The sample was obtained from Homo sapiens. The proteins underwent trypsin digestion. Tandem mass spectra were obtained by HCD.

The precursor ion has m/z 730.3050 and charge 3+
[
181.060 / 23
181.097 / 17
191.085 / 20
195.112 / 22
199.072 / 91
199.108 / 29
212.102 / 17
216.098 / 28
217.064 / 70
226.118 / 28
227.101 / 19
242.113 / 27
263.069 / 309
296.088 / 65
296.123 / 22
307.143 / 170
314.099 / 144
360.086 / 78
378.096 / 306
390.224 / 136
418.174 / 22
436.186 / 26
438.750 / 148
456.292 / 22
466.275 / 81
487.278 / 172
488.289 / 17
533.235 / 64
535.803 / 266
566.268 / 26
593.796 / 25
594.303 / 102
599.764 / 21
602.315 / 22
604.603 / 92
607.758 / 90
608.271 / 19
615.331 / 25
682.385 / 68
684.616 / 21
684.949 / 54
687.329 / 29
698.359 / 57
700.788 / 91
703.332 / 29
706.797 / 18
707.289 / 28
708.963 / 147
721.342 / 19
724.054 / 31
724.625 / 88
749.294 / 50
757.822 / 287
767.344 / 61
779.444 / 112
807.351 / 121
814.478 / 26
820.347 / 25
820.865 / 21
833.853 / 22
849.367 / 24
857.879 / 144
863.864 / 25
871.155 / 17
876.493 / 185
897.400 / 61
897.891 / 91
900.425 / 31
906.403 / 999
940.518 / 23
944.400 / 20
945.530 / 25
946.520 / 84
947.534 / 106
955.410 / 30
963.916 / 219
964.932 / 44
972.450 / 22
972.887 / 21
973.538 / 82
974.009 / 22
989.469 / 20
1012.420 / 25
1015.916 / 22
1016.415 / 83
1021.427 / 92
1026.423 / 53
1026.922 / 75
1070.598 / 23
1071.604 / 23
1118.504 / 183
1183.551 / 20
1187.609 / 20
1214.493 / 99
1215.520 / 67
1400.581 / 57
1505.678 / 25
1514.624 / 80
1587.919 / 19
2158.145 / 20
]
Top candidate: M(ox)DDPTVNWSNERYEEC(cam)K (confident)
Modified residues: oxidation on M1 and carbamidomethylation on C16 | Molecular formula: C90H133N25O35S2 | Matched intensity: 53% | Backbone bonds with an ion: 10 of 16 | Source protein: Eukaryotic peptide chain release factor GTP-binding subunit ERF3A (GSPT1, P15170)
Annotation: 181.097 is int. PT-H2O | 199.072 is b2-CH4SO | 199.108 is int. PT | 263.069 is b2 | 307.143 is y2 | 314.099 is b3-CH4SO | 360.086 is b3-H2O | 378.096 is b3 | 418.174 is y3-H2O | 436.186 is y3 | 604.603 is y14^3 | 607.758 is y9^2 | 700.788 is y10^2 | 708.963 is precursor-CH4SO^3 | 724.625 is precursor-NH3^3 | 757.822 is y11^2 | 807.351 is y12^2 | 849.367 is y13-NH3^2 | 857.879 is y13^2 | 897.400 is y14-H2O^2 | 897.891 is y14-NH3^2 | 906.403 is y14^2 | 955.410 is y15-NH3^2 | 963.916 is y15^2 | 1012.420 is y16-H2O^2 | 1021.427 is y16^2 | 1214.493 is y9 | 1400.581 is y10 | 1514.624 is y11